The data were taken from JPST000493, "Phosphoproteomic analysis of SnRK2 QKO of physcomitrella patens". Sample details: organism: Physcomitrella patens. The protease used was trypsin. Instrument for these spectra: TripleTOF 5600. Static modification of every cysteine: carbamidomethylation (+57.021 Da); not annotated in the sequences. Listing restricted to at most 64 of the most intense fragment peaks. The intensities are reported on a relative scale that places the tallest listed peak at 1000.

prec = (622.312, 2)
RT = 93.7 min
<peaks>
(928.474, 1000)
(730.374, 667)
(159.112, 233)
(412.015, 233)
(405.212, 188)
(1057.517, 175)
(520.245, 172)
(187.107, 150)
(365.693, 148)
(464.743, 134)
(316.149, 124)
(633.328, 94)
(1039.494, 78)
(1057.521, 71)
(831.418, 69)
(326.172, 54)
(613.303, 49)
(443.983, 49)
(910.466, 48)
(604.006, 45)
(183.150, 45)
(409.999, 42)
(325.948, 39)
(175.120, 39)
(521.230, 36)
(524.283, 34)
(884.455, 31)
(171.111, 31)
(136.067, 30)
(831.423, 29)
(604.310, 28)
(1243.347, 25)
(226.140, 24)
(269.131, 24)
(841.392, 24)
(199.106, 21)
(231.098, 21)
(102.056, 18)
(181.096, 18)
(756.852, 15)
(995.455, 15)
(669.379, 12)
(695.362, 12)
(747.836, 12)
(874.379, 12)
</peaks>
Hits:
* SVEPTPLDTER (99%)
Modified residues: none
Share of listed intensity explained: 77%
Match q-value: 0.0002
Neutral mass: 1242.609 Da
Interpreted peaks: imm. E = 102.056, a(2) = 159.112, y(1) = 175.120, b(2) = 187.107, internal TE = 231.098, b(3) = 316.149, internal VEP = 326.172, y(6)(2+) = 365.693, y(3) = 405.212, y(8)(2+) = 464.743, y(4) = 520.245, precursor-H2O(2+) = 613.303, y(5) = 633.328, y(6) = 730.374, y(7) = 831.423, y(8)-H2O = 910.466, y(8) = 928.474, y(9)-H2O = 1039.494, y(9) = 1057.517